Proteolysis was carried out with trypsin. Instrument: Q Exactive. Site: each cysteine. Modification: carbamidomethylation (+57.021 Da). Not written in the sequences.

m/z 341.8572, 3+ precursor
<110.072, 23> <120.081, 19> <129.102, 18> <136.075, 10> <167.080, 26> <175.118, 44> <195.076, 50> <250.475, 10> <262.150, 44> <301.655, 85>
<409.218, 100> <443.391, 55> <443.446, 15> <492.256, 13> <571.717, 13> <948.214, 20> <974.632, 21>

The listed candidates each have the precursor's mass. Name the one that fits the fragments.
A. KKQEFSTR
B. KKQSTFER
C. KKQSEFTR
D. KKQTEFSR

Answer: D, KKQTEFSR.

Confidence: 0.99
Ion assignments: 120.081 -> imm. F, 129.102 -> b_2 2+, 175.118 -> y_1, 262.150 -> y_2, 409.218 -> y_3